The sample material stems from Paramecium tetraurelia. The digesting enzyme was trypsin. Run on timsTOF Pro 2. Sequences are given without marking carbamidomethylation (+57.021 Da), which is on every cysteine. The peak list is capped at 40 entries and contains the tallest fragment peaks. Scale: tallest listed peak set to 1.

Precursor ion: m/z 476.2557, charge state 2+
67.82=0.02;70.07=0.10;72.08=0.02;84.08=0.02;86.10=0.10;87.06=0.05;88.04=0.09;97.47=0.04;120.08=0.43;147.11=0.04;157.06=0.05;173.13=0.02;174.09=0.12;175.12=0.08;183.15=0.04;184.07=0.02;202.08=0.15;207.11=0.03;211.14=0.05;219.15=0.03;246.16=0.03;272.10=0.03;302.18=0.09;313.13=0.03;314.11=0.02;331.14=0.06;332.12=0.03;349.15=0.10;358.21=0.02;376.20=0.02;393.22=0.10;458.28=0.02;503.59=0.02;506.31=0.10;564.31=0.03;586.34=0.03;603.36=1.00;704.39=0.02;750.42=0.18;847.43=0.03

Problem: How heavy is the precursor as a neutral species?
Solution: Evaluating 2 × (m/z − 1.00728) gives 950.497 Da.

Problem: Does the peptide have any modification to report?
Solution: None to report.

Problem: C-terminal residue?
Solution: It is arginine (R).

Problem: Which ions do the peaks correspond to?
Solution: imm(P) at 70.07, imm(L/I) at 86.10, a1 at 87.06, imm(F) at 120.08, a2 at 174.09, y1 at 175.12, int PL-CO at 183.15, b2-H2O at 184.07, b2 at 202.08, int PL at 211.14, y2 at 246.16, y5^2 at 302.18, b3-H2O at 331.14, b3-NH3 at 332.12, b3 at 349.15, int FPL at 358.21, y3-NH3 at 376.20, y3 at 393.22, y4 at 506.31, y5-NH3 at 586.34, y5 at 603.36, y6 at 750.42

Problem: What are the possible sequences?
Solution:
1) NSFPLFAR (confident)

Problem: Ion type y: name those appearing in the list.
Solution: y1, y2, y3, y4, y5 and y6.

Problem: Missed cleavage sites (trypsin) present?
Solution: Missed cleavages: none.

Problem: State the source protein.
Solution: Uncharacterized protein (GSPATT00001771001, A0D6R3), residues 197 to 204 (not unique: other genes encoding it, 3).